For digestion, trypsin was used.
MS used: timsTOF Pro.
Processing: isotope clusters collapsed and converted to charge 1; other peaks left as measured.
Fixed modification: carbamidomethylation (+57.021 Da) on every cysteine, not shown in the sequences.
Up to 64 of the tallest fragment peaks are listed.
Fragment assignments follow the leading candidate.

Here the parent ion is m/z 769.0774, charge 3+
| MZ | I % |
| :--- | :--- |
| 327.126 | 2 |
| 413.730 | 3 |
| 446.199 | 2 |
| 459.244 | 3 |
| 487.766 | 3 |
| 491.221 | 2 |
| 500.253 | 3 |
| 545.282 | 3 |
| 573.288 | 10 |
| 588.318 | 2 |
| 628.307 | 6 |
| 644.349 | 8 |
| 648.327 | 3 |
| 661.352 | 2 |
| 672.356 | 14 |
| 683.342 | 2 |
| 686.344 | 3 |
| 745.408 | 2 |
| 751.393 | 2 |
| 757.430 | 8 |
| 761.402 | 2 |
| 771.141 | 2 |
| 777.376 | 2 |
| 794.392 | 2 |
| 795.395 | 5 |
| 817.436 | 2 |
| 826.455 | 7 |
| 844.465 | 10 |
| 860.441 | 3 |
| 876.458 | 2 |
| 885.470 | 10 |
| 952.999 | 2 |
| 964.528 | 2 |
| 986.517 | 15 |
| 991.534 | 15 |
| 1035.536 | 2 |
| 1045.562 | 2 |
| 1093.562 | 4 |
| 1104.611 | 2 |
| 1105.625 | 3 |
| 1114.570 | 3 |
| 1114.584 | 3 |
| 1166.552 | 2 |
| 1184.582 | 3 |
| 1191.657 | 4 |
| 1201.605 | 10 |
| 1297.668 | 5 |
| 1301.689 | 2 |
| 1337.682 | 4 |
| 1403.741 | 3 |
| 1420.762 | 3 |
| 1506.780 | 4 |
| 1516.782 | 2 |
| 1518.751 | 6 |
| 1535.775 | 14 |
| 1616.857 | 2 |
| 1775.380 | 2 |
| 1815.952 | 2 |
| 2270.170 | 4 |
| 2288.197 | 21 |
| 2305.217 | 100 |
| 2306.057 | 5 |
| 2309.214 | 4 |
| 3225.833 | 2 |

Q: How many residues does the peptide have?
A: It has 20 residues.

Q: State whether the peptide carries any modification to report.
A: No.

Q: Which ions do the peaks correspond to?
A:
  459.244 y3
  573.288 y4
  672.356 y5
  885.470 y7
  986.517 y8
  1114.570 y9
  1201.605 y10
  545.282 b5
  644.349 b6
  757.430 b7
  844.465 b8
  991.534 b9
  1104.611 b10
  1191.657 b11
  1420.762 b13
  817.436 b15++
  1184.582 y10-NH3
  1297.668 y11-NH3
  826.455 b8-H2O
  413.730 b8-H2O++
  1301.689 b12-H2O
  1403.741 b13-NH3
  1516.782 b14-H2O
  2305.217 p

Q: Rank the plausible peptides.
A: RPGSFVLSFLSQTNVVNHFR, 99%

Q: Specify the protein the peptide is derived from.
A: Ras GTPase-activating protein 1 (Rasa1, E9PYG6), residues 203 to 222.

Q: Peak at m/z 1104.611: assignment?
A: The ion observed at m/z 1104.611 is b10. It represents the first 10 residues (RPGSFVLSFL), charge 1+.

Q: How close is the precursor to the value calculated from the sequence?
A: The m/z calculates to 769.0782, so the error is -1.0 ppm.